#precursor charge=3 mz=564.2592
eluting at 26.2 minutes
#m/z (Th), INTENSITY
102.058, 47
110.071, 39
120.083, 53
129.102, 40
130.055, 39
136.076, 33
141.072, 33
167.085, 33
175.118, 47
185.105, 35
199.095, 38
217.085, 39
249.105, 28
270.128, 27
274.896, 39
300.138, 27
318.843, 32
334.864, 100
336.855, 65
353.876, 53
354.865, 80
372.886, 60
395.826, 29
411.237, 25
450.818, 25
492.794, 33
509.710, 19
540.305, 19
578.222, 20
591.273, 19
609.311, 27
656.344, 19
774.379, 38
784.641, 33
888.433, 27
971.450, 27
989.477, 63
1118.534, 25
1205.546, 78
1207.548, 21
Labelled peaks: 110.07 [Imm-H]; 120.08 [Imm-F]; 175.12 [y1]; 774.38 [y6]; 888.43 [y7]; 989.48 [y8]; 1118.53 [y9]; 1205.55 [y10]
Peptide call: ASETPSETNSFEHVR
Conf.: probable, 90%
Modified residues: none; Intensity explained: 24%; Backbone bonds with an ion: 6 of 14; From protein: PDZ domain-containing protein (cgR_0990, A0AB72V9L2); Position in protein: 16-30; Species: Corynebacterium glutamicum; Order not shown by the fragments: A1-P5, S10-V14

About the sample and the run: The sample was prepared from Corynebacterium glutamicum ATCC 13032. The sample: strain: ATCC 13032; genotype: wild type; material: cells; medium: glucose minimal medium; time: late exponential phase; treatment: regular iron; dose: 36 µM iron. Peptides were generated by digestion with trypsin. Acquisition instrument: TripleTOF 6600.